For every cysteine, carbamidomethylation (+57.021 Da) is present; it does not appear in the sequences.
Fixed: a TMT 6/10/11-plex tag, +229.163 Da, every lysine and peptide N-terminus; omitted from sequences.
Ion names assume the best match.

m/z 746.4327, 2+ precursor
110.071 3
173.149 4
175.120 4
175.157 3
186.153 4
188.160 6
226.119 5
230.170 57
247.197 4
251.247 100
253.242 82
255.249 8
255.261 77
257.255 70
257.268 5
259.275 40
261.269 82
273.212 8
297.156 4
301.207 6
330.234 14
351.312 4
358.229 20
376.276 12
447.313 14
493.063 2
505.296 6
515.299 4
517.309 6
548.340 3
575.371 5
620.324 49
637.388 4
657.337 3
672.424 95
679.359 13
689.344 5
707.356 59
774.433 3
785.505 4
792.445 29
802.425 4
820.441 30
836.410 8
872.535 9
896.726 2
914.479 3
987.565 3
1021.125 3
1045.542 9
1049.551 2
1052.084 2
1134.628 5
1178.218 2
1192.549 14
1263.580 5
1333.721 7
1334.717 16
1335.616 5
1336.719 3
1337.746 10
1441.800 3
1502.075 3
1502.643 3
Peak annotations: y1 +K 376.28, y2 +A 447.31, y3 +Q 575.37, y4 +P 672.42, y5 +I 785.51, y6 +S 872.54, y7 +D 987.57, y8 +F 1134.63, b1 +Q 358.23, b2 +F 505.30, b3 +D 620.32, b4 +S 707.36, b5 +I 820.44, b7 +PQ 1045.54, b4-H2O 689.34, b5-H2O 802.43, a1 330.23, a4 679.36, a5 792.45, PQA internal 297.16, whole tag 230.17
Likeliest peptide: QFDSIPQAK
Confidence in the match: 99%
Formula: C62[13C]8H112N14[15N]2O19
Precursor mass error: +0.7 ppm
Matched intensity: 41%
From protein: Dynein heavy chain, axonemal (MGAL_10B002920, A0A8B6BVQ6)
Protein positions: 802-810

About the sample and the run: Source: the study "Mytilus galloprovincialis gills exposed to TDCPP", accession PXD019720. The sample analysed here came from Mytilus galloprovincialis. Sample details: run type: fraction series; material: gills; mixed conditions: control, solvent control (acetone) and TDCPP 10 µg/L at 7 and 28 days; extract: high pH reversed-phase peptide fraction; fraction: fraction 5. Peptides were produced with trypsin as the protease. Analysis was carried out on LTQ Orbitrap Elite.